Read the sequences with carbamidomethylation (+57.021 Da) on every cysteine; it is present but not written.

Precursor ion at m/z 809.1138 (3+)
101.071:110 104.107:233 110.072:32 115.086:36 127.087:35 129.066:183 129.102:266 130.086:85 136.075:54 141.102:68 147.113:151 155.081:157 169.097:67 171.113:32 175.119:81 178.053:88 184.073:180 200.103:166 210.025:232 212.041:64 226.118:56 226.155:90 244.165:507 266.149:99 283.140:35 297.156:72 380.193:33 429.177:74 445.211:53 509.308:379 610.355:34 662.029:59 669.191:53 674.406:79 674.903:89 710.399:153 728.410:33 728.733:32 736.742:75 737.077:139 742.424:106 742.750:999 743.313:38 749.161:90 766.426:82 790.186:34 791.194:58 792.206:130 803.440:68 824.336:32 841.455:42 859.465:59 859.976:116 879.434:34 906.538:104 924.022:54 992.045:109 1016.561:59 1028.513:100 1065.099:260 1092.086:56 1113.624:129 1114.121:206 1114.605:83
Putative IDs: {"GAAPPGQKGQAN[+0.9840]ATRIPAKTPPAPK": "70%", "GAAPPGQKGQ[+0.9840]ANATRIPAKTPPAPK": "30%"}
The doubt is over which residue is modified.
Neutral mass: 2424.320 Da
Interpreted peaks (best match):
101.071: a2
129.066: b2
129.102: y1-H2O
130.086: y1-NH3
147.113: y1
200.103: b3
226.155: y2-H2O
244.165: y2
266.149: internal APP
283.140: internal PGQ
297.156: b4
380.193: internal PPGQ
509.308: y5
610.355: y6
674.406: y13^2+
674.903: y13^2+ M+1
742.750: y22^3+
766.426: y23^3+
803.440: p-NH3^3+
859.976: y17^2+
906.538: y9
924.022: y18^2+
1016.561: y20^2+
1065.099: y21^2+
1113.624: y22^2+
1114.121: y22^2+ M+1

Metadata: organism=Homo sapiens. The sample: run type: fraction series; material: post-mortem brain tissue; clinical group: dementia; fraction: ERLIC fraction 05. The protease here was trypsin. Fragmentation technique: HCD.